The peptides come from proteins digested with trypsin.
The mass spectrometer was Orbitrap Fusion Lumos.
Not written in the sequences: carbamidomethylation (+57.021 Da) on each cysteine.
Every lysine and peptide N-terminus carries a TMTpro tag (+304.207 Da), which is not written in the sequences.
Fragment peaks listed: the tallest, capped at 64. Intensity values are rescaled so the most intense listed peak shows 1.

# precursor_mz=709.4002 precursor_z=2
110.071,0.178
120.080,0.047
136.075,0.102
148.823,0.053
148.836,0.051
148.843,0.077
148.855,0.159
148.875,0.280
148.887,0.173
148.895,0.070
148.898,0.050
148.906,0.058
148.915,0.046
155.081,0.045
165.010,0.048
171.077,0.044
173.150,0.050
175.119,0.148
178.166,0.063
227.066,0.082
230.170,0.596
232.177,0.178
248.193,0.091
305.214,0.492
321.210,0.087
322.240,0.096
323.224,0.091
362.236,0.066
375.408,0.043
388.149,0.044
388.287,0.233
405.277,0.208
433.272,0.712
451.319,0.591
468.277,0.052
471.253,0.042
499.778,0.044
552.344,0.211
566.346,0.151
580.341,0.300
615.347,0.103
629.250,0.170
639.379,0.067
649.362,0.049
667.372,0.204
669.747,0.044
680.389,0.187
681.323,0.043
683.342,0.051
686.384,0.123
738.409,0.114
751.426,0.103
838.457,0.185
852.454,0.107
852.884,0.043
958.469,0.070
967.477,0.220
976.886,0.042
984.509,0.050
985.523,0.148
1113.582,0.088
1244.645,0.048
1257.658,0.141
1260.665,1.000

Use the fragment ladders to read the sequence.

The precursor appears at m/z 709.4002 with charge 2+; its neutral mass is 1416.786 Da.

y-ion series, C-terminus onward, starting at 19.018 (water plus a proton):
y1 451.319: +432.301 = K(+304.21)
y2 566.346: +115.027 = D
y3 680.389: +114.043 = N
y4 751.426: +71.037 = A
y5 838.457: +87.031 = S
y6 985.523: +147.066 = F
Final y -> MH+: 432.27 = Q with the terminal +304.21

b ladder as read from the N-terminus, with a proton (1.007) as the base:
b1 433.272: +432.265 = Q with the terminal +304.21
b2 580.341: +147.069 = F
b3 667.372: +87.031 = S
b4 738.409: +71.037 = A
b5 852.454: +114.045 = N
b6 967.477: +115.023 = D
Spacing between the final b ion and MH+ minus water: 432.31 = K(+304.21)

So the match is QFSANDK, and its mass works out to 1416.786 Da.

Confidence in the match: 99%
Explained peaks: imm(F) (120.080) | whole tag (305.214) | a(1) (405.277) | b(1) (433.272) | y(1) (451.319) | a(2) (552.344) | y(2) (566.346) | b(2) (580.341) | a(3) (639.379) | b(3)-H2O (649.362) | b(3) (667.372) | y(3) (680.389) | b(4) (738.409) | y(4) (751.426) | y(5) (838.457) | b(5) (852.454) | b(6) (967.477) | y(6) (985.523)